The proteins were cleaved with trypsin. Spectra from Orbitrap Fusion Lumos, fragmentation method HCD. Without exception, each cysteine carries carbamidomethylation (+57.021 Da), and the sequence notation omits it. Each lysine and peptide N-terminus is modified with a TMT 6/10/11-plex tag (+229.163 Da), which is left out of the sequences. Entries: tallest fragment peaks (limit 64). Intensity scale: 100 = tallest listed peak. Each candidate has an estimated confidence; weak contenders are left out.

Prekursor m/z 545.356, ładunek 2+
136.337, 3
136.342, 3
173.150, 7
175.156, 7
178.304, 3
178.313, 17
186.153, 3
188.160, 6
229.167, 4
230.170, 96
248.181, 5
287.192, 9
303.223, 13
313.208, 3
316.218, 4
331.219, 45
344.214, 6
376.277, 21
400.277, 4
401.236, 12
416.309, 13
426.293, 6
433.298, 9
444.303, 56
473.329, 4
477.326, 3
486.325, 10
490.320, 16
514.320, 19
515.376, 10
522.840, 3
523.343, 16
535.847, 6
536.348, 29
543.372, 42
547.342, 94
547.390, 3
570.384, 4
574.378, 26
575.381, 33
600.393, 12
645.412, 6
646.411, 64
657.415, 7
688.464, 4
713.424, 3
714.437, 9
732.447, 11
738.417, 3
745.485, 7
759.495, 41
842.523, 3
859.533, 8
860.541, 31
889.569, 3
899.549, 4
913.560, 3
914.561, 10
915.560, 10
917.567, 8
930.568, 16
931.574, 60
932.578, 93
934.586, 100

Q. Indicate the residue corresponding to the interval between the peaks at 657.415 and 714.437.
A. The gap amounts to 57.022; the matching residue is glycine (G) at residue mass 57.021.

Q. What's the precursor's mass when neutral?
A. It is 1088.697 Da, since (m/z − 1.00728) × 2 gives that value.

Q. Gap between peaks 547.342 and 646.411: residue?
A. Measured gap 99.069 versus residue mass 99.068: a match to valine (V).

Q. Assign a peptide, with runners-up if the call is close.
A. TLVGGGK (0.99)

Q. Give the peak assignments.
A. y1 376.28, y2 433.30, y3 490.32, y4 547.34, y5 646.41, y6 759.50, b1 331.22, b2 444.30, b3 543.37, b4 600.39, b5 657.42, b6 714.44, b2-H2O 426.29, a1 303.22, a2 416.31, a3 515.38, p-H2O²⁺ 536.35, whole tag 230.17

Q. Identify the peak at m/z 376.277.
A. Ion: y1. m/z: 376.277. Corresponds to the last residue (K), charge 1+.

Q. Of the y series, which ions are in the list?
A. y1, y2, y3, y4, y5 and y6.